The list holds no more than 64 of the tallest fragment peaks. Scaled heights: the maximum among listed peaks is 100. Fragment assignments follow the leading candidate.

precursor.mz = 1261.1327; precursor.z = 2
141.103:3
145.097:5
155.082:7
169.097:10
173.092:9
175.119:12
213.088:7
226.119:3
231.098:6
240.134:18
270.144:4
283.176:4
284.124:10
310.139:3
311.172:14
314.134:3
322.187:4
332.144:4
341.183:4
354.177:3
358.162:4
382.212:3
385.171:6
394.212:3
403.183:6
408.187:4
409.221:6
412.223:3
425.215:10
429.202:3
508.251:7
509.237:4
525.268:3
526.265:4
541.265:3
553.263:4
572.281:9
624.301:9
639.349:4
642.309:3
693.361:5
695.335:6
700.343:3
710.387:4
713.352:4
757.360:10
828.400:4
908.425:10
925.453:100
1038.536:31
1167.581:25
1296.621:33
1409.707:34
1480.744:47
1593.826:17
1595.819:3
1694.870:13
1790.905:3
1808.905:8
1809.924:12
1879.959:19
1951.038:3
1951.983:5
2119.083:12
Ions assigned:
y8 925.453
y13 1480.744
y12 1409.707
y11 1296.621
y9 1038.536
y10 1167.581
y17 1879.959
internal PAA 240.134
y14 1593.826
internal PAAA 311.172
y15 1694.870
y20 2119.083
y1 175.119
internal PA 169.097
internal PAAAN 425.215
b3-H2O 284.124
y8-NH3 908.425
y6 757.360
y4 572.281
b2 173.092
b7-H2O 624.301
y16 1808.905
b2-H2O 155.082
internal TE-H2O 213.088
b4-H2O 385.171
y3 409.221
internal TE 231.098
b8-H2O 695.335
b4 403.183
a2 145.097
internal PAAANT 526.265
b6-H2O 553.263
internal TPAA 341.183
b8 713.352
internal TPA 270.144
internal TET 332.144
y2 322.187
y7 828.400
internal PA-CO 141.103
y16-H2O 1790.905
b7 642.309
internal PAG 226.119
y5 700.343
internal PAGQ 354.177
internal TET-H2O 314.134
Shortlist:
#1 ATETPAAANTLALEELPAGQYSFR - firm, 99%
Mods: none; Elemental formula: C111H173N29O38; Precursor error: +0.5 ppm; Bond coverage: 19 of 23; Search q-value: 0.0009; Measured neutral mass: 2520.251 Da; Order not shown by the fragments: A1-T2, E3-T4, P5-A7

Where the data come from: The study covers Spodoptera frugiperda and Trichoplusia ni. Recorded for this sample: strain: Sf21; material: cells; extract: tryptic peptides, high pH reversed-phase prefractionated; method: MaxQuant Andromeda peak list, HCD FTMS. Digestion of the proteins employed trypsin. Charge deconvolution was applied to those fragments whose charge was readable.